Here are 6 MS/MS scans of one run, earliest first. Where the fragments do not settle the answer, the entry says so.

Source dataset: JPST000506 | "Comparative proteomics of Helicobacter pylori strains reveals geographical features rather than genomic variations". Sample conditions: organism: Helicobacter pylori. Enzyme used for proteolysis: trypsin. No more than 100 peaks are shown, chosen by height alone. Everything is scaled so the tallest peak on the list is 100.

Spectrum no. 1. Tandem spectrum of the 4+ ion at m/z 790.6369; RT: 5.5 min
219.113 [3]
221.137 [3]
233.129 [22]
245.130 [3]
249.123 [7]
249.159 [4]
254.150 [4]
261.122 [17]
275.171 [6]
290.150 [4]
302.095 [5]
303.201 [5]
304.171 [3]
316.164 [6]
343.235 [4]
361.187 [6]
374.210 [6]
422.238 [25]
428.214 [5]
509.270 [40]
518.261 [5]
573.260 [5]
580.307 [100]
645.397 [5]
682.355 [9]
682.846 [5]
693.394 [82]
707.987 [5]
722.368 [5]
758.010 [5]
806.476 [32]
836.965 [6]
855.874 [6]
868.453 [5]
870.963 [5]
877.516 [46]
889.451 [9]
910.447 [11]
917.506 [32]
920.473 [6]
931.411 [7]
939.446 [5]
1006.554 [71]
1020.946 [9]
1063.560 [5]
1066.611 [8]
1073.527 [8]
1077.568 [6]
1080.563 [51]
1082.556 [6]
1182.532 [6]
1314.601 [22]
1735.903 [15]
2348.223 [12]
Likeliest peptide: VSSATYITGDDDKDLASADDIEALIASFGAK (confidence 90%)
Monoisotopic mass: 3158.5143 Da
Error: +1.3 ppm
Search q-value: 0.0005
Observed mass: 3158.518 Da
Peak annotations: 275.17 (y3) | 302.10 (internal ADD) | 422.24 (y4) | 428.21 (b5-H2O) | 509.27 (y5) | 580.31 (y6) | 693.39 (y7) | 722.37 (b7) | 806.48 (y8) | 877.52 (y9) | 1006.55 (y10) | 1020.95 (b20 2+)

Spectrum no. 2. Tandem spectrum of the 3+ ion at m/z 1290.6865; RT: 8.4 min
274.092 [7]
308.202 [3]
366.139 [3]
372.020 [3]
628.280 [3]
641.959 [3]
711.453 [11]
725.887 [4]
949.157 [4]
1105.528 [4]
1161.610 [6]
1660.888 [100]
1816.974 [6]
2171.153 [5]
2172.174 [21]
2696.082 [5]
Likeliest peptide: LVESFDDAAILNNLLAPSAVGVPITC[Carbamidomethyl]YQNIITGPRK (confidence 60%)
Observed mass: 3869.038 Da
Peak annotations: 725.89 (y12 2+) | 1660.89 (y14) | 1816.97 (y16) | 2171.15 (y20)

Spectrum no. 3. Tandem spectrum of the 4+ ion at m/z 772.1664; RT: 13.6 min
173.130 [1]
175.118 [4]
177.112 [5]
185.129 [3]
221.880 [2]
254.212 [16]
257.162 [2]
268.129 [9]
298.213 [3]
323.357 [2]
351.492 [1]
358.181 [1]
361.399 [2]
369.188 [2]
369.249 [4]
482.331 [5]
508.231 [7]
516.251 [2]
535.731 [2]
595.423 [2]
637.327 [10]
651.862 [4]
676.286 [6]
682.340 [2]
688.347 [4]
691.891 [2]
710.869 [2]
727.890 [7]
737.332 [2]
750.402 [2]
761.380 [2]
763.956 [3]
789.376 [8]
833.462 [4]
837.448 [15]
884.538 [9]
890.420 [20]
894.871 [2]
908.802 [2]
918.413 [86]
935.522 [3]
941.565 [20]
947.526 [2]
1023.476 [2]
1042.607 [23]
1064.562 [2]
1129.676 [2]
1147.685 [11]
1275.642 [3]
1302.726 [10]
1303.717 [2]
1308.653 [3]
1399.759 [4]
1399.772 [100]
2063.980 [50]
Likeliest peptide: KREISEILGALEDPLIDENLSLSLFDR (confidence 90%)
Monoisotopic mass: 3084.6343 Da
Error: +0.7 ppm
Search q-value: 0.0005
Protein: Ribonuclease R (rnr, P56123)
Residues: 159-185
Organism: Helicobacter pylori
Observed mass: 3084.636 Da
Peak annotations: 175.12 (y1) | 637.33 (y5) | 727.89 (b13 2+) | 750.40 (y6) | 837.45 (y7) | 1064.56 (y9) | 1308.65 (y11)

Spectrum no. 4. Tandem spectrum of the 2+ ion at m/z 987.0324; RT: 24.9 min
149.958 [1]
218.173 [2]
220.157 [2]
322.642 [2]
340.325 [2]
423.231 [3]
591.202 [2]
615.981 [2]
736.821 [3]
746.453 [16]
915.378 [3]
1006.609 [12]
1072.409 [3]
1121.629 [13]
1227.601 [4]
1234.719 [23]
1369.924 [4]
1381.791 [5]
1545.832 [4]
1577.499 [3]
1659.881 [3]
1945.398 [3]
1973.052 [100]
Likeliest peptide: KGENYFLDFIPIIFTR (confidence 90%)
Monoisotopic mass: 1972.0458 Da
Error: +2.2 ppm
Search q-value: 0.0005
Protein: M23 family metallopeptidase (HGK51_02445, A0ABD7CC32)
Residues: 113-128
Organism: Helicobacter pylori
Observed mass: 1972.050 Da
Peak annotations: 423.23 (y3) | 746.45 (y6) | 1006.61 (y8) | 1121.63 (y9) | 1227.60 (b10) | 1234.72 (y10) | 1381.79 (y11) | 1973.05 (parent)

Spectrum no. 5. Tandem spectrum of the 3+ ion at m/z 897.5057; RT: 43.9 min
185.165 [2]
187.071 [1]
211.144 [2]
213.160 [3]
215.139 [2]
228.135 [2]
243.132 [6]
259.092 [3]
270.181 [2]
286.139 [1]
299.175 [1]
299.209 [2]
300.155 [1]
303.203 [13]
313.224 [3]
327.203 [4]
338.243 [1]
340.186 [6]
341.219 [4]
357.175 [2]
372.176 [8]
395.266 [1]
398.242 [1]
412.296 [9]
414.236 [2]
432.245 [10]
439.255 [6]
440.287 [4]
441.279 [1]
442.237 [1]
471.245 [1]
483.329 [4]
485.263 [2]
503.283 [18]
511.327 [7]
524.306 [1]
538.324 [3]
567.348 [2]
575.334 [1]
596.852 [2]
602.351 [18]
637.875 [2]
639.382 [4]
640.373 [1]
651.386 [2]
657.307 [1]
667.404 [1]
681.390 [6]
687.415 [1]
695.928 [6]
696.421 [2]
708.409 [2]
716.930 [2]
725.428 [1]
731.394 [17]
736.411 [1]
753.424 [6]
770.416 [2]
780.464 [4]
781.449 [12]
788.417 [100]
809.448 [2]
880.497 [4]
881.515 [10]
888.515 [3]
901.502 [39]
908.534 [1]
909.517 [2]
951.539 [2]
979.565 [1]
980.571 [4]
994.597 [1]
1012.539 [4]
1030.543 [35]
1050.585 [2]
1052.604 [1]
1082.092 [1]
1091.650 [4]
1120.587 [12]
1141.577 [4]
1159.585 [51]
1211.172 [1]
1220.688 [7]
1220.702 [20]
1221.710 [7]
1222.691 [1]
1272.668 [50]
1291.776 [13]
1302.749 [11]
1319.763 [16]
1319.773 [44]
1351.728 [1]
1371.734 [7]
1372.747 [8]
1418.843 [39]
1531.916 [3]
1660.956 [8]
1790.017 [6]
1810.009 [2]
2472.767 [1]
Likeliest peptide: VGLGLAQNKPLEVVLEELGEVAEGVK (confidence 99%)
Monoisotopic mass: 2689.4902 Da
Error: +1.9 ppm
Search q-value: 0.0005
Protein: Glycerol-3-phosphate dehydrogenase [NAD(P)+] (gpsA, O25614)
Residues: 245-270
Organism: Helicobacter pylori
Observed mass: 2689.495 Da
Peak annotations: 185.17 (internal VL-CO) | 187.07 (internal GE) | 211.14 (internal PL) | 213.16 (internal VL) | 215.14 (internal LE-CO) | 228.14 (internal GLG) | 243.13 (internal LE) | 259.09 (internal EE) | 270.18 (b3) | 286.14 (internal GEV) | 299.21 (a4) | 300.16 (internal ELG) | 303.20 (y3) | 327.20 (b4) | 340.19 (internal PLE) | 341.22 (internal GLGL) | 357.18 (internal GEVA) | 372.18 (internal LEE) | 414.24 (y4-H2O) | 432.25 (y4) | 439.26 (internal PLEV) | 440.29 (b5) | 471.25 (internal VLEE) | 483.33 (a6) | 485.26 (internal LEEL) | 503.28 (y5) | 511.33 (b6) | 538.32 (internal PLEVV) | 602.35 (y6) | 639.38 (b7) | 651.39 (b13-H2O 2+) | 725.43 (a8) | 731.39 (y7) | 753.42 (b8) | 788.42 (y8) | 881.52 (b9) | 901.50 (y9) | 980.57 (b19 2+) | 1012.54 (y10-H2O) | 1030.54 (y10) | 1082.09 (y20-NH3 2+) | 1091.65 (b11) | 1141.58 (y11-H2O) | 1159.59 (y11) | 1211.17 (y23 2+) | 1220.70 (b12) | 1221.71 (b12 13C) | 1272.67 (y12) | 1291.78 (a13) | 1302.75 (b13-NH3) | 1319.76 (b13) | 1371.73 (y13) | 1372.75 (y13 13C) | 1418.84 (b14) | 1531.92 (b15) | 1660.96 (b16) | 1790.02 (b17) | 1810.01 (y17)

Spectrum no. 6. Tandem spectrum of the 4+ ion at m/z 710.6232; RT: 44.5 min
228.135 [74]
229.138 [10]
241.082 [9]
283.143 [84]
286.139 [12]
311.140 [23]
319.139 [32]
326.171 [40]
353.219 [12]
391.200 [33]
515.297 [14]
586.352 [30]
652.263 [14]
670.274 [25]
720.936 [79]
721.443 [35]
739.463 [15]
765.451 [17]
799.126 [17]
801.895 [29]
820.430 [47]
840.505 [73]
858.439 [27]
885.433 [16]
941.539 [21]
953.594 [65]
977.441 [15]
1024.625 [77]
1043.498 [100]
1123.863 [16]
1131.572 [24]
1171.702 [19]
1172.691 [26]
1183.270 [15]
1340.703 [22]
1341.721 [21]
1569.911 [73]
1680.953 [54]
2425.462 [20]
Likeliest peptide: FYEETPLDFQEGVIFALTSIVHKR (confidence 90%)
Monoisotopic mass: 2838.4592 Da
Error: +1.6 ppm
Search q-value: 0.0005
Observed mass: 2838.464 Da
Peak annotations: 283.14 (a2) | 286.14 (internal EGV) | 311.14 (b2) | 326.17 (internal PLD) | 586.35 (y10 2+) | 652.26 (b5-H2O) | 670.27 (b5) | 720.94 (y13 2+) | 721.44 (y13 2+ 13C) | 739.46 (y6) | 840.51 (y7) | 953.59 (y8) | 977.44 (b8-H2O) | 1024.63 (y9) | 1171.70 (y10) | 1569.91 (y14) | 1680.95 (y15-NH3)
Likely interfering peptide: LNYVEAVALISAHIMEEAR [z=3] - 228.14 (b2) | 391.20 (b3) | 885.43 (y7) | 1043.50 (y9) | 1340.70 (y12)